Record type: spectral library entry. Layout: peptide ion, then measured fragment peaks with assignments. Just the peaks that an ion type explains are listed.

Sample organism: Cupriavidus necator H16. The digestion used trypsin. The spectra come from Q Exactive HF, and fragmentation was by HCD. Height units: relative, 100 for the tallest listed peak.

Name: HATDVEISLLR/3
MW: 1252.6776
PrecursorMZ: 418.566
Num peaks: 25
102.055 43 immonium E
110.072 13 immonium H
158.092 3 y1-NH3
173.129 10 IS-CO internal
175.119 22 y1
181.108 5 a2
201.124 9 IS internal
209.104 27 b2
271.177 9 y2-NH3
288.203 19 y2
310.151 4 b3
314.207 2 ISL internal
401.287 18 y3
407.167 6 b4-H2O
425.178 44 b4
488.319 100 y4
496.251 11 a5
506.235 5 b5-H2O
524.247 40 b5
601.403 41 y5
625.293 6 a6
635.278 6 b6-H2O
653.289 46 b6
712.435 8 y6-H2O
730.446 8 y6
Conf.: 99%

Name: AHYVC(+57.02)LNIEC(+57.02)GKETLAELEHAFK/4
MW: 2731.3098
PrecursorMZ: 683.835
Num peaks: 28
209.103 100 b2
228.134 15 LN internal
235.144 31 YV-CO internal
263.139 13 YV internal
294.181 18 y2
365.219 18 y3
372.166 51 b3
471.235 30 b4
472.746 14 y8(2+)
502.278 28 y4
631.265 42 b5
631.320 34 y5
816.907 40 y14(2+)
838.381 14 b14(2+)
858.392 61 b7
872.422 27 y15-H2O(2+)
872.924 33 y15-H2O(2+)+i
873.439 51 y7
881.426 47 y15(2+)
937.970 22 y16(2+)
944.485 56 y8
971.478 22 b8
994.987 23 y17(2+)
1057.575 14 y9
1131.549 26 y19(2+)
1158.620 17 y10
1287.664 14 y11
1288.667 14 y11+i
Conf.: 99%

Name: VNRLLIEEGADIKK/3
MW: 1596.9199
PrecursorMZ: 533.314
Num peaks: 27
129.102 35 y1-H2O
130.086 11 y1-NH3
147.113 16 y1
243.134 9 IE internal
244.093 8 GAD internal
275.208 17 y2
298.698 9 b5(2+)
316.192 7 y6(2+)
370.221 7 b3
371.709 16 y7-H2O(2+)
388.292 21 y3
436.230 18 y8-H2O(2+)
483.304 20 b4
503.320 10 y4
568.393 11 a5
574.356 7 y5
596.388 100 b5
631.378 53 y6
681.477 12 a6
709.472 47 b6
742.410 12 y7-H2O
749.935 10 y13(2+)
760.421 36 y7
838.515 29 b7
871.453 18 y8-H2O
889.463 43 y8
1002.547 9 y9
Conf.: 99%

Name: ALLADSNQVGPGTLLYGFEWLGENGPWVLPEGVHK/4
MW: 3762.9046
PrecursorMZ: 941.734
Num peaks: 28
284.172 14 y2
298.212 20 b3
369.250 10 b4
440.261 10 y4
581.326 8 y10(2+)
666.357 100 y6
759.889 11 y14(2+)
779.442 51 y7
813.411 23 b8
878.513 14 y8
895.458 8 b9-NH3
909.472 13 y16(2+)
912.480 28 b9
952.478 8 b10-NH3
969.500 18 b10
1076.037 26 y19(2+)
1157.568 28 y20(2+)
1161.646 19 y10
1206.612 16 b13-H2O
1214.113 14 y21(2+)
1218.665 18 y11
1224.620 10 b13
1332.718 15 y12
1398.215 9 y25(2+)
1418.219 12 y26-NH3(2+)
1426.725 14 y26(2+)
1518.772 34 y14
1631.864 11 y15
Conf.: 99%